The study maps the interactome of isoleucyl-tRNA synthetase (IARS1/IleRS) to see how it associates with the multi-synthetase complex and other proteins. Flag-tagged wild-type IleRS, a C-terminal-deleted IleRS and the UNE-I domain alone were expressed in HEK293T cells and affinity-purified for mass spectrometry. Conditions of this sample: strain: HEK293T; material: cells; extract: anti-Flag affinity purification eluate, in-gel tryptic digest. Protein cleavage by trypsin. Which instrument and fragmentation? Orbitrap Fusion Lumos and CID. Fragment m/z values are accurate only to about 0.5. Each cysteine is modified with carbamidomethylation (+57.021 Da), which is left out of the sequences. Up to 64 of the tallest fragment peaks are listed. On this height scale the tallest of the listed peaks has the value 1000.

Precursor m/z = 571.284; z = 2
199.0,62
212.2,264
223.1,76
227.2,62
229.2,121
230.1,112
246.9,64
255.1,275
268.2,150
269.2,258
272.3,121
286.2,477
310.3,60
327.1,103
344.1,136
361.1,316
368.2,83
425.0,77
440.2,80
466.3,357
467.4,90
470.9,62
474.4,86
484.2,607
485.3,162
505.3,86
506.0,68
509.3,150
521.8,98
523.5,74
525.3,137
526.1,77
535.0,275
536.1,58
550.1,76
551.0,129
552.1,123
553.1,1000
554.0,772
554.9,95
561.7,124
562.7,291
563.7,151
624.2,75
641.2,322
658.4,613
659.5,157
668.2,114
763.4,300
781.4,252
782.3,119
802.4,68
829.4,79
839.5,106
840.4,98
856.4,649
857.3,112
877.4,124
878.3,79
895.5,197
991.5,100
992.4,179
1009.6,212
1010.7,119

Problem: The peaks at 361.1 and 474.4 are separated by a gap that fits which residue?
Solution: The residue mass of leucine or isoleucine (L/I) is 113.1, which matches the gap of 113.3.

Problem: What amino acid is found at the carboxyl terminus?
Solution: Asparagine [N].

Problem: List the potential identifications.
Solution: ERPTPSLNNN (high)

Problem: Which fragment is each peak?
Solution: 856.4 [y8] | 658.4 [y6] | 484.2 [b4] | 286.2 [b2] | 466.3 [b4-H2O] | 361.1 [y3] | 763.4 [b7-H2O] | 269.2 [b2-NH3] | 781.4 [b7] | 1009.6 [b9] | 895.5 [b8] | 992.4 [b9-NH3] | 485.3 [b4 isotope] | 659.5 [y6 isotope] | 268.2 [b2-H2O] | 229.2 [y2-H2O] | 1010.7 [b9 isotope] | 782.3 [b7 isotope] | 668.2 [b6] | 857.3 [y8 isotope] | 991.5 [b9-H2O] | 467.4 [b4-H2O isotope] | 505.3 [b9^2+] | 474.4 [y4]

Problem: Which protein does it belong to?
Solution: Bifunctional glutamate/proline--tRNA ligase (EPRS1, P07814), residues 734 to 743.